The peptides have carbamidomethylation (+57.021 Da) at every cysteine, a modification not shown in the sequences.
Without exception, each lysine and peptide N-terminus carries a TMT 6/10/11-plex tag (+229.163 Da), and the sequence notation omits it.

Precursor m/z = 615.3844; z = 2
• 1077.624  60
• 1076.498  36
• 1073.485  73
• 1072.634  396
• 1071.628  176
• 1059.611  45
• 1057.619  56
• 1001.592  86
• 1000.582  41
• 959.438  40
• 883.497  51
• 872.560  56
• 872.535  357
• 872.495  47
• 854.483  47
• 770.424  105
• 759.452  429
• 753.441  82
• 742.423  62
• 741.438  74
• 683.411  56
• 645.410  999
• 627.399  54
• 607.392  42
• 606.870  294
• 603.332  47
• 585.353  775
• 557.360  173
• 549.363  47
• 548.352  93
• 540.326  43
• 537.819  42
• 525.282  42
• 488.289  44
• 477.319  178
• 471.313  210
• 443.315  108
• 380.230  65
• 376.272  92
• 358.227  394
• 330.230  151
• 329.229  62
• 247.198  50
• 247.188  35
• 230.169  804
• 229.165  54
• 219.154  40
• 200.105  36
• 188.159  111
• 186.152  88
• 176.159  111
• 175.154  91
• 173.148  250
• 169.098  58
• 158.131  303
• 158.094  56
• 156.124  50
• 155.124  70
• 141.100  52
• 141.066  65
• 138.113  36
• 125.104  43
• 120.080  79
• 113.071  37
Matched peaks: 376.272 (y1 +K); 477.319 (y2 +T); 548.352 (y3 +A); 645.410 (y4 +P); 759.452 (y5 +N); 380.230 (y5²⁺); 872.535 (y6 +L); 358.227 (b1 +Q); 471.313 (b2 +L); 585.353 (b3 +N); 753.441 (b5 +PA); 854.483 (b6 +T); 627.399 (y4-H2O); 741.438 (y5-H2O); 742.423 (y5-NH3); 330.230 (a1); 443.315 (a2); 557.360 (a3); 606.870 (p-NH3²⁺); 230.169 (intact tag)
Likeliest peptide: QLNPATK [99%]
Elemental formula: C49[13C]8H98N12[15N]2O15; Error: -0.2 ppm; Cleavages seen: 6 of 6

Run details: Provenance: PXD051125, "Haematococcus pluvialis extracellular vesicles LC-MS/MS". Protein digestion was performed with trypsin.